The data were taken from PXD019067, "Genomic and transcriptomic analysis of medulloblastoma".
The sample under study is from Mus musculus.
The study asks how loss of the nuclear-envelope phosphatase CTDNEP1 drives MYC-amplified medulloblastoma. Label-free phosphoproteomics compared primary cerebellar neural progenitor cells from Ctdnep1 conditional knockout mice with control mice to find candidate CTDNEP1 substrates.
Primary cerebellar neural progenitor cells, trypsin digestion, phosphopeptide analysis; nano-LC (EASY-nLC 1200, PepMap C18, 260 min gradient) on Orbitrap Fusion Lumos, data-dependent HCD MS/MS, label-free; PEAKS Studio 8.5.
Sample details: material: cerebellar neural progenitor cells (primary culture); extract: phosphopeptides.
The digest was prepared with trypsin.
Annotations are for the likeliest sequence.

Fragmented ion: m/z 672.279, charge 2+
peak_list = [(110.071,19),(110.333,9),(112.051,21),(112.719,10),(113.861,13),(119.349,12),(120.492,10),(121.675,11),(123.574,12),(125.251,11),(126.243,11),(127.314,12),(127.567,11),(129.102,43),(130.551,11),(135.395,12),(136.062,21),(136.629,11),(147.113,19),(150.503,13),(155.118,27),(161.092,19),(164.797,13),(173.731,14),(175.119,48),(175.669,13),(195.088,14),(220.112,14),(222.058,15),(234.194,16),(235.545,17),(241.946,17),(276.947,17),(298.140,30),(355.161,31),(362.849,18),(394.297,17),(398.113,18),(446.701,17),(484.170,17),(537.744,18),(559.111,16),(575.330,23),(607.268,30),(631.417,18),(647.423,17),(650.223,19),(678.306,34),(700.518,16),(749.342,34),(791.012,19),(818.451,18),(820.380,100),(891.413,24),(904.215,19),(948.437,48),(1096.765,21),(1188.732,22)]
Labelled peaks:
175.12: y1
298.14: b3-H3PO4
355.16: b4-H3PO4
607.27: y5
678.31: y6
749.34: y7
820.38: y8
891.41: y9
948.44: y10
Match: S(+79.97)LDGAAAAESTDR 0.99
Formula: C49H83N16O26P
Calculated monoisotopic mass: 1342.5402 Da
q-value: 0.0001
Observed mass: 1342.543 Da
Residues the ladder does not order: S1-D3, E9-D12